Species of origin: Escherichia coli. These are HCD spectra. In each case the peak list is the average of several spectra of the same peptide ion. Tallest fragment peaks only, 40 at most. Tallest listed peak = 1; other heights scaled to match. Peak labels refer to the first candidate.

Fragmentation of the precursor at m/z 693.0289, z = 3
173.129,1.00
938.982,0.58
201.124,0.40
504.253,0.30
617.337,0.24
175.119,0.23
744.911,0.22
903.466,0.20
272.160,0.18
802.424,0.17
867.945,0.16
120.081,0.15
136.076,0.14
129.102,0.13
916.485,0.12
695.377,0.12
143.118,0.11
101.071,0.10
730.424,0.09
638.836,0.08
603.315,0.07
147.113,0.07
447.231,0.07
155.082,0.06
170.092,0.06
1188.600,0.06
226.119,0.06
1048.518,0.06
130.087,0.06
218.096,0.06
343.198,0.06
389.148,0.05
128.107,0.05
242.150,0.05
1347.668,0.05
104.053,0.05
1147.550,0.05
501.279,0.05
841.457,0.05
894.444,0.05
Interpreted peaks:
175.119 y1 +R
447.231 y4 +GSQ
504.253 y5 +G
617.337 y6 +I
730.424 y7 +I
603.315 y12²⁺
638.836 y13²⁺ +A
695.377 y14²⁺ +L
744.911 y15²⁺ +V
802.424 y16²⁺ +D
867.945 y17²⁺ +M
903.466 y18²⁺ +A
938.982 y19²⁺ +A
201.124 b2 +TV
272.160 b3 +A
343.198 b4 +A
1347.668 b14
1188.600 y12-NH3
173.129 a2
155.082 internal PG
226.119 internal APG
242.150 internal VAA
389.148 internal AAMD
101.071 immonium Q
104.053 immonium M
Putative peptide: TVAAMDVLAPGIGEIIGGSQR with a sodium ion in place of a proton (+21.982 Da); the site is not settled (prob. 0.99)